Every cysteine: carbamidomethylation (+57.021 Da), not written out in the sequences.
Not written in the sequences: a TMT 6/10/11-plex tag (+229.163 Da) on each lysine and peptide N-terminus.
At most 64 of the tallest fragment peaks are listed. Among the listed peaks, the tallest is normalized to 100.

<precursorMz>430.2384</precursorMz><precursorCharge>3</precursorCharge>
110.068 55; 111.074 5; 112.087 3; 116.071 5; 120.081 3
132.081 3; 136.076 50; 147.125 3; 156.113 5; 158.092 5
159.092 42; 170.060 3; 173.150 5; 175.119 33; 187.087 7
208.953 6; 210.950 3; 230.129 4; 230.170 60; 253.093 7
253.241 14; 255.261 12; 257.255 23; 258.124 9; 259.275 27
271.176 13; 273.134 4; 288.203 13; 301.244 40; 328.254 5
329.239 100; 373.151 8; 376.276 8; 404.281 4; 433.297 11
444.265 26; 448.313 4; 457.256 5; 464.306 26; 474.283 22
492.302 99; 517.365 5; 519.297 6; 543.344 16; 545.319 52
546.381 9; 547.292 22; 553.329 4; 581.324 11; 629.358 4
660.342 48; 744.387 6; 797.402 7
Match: VYHDAWIR
ID confidence: very strong
Mods: only the fixed ones; Explained intensity: 68%; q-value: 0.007
Ion assignments: 329.239 = b1 | 492.302 = b2 | 230.170 = whole tag | 545.319 = y4 | 136.076 = imm Y | 660.342 = y5 | 159.092 = imm W | 301.244 = a1 | 175.119 = y1 | 464.306 = a2 | 474.283 = y3 | 271.176 = y2-NH3 | 288.203 = y2 | 258.124 = internal AW | 373.151 = internal DAW | 253.093 = internal HD | 797.402 = y6 | 744.387 = b4 | 457.256 = y3-NH3 | 158.092 = y1-NH3 | 230.129 = internal AW-CO | 629.358 = b3 | 112.087 = imm R-NH3

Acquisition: Sample origin: Mytilus galloprovincialis. Conditions of this sample: run type: fraction series; material: gills; mixed conditions: control, solvent control (acetone) and TDCPP 10 µg/L at 7 and 28 days; extract: high pH reversed-phase peptide fraction; fraction: fraction 5. The proteins underwent trypsin digestion. The peptides were measured on LTQ Orbitrap Elite.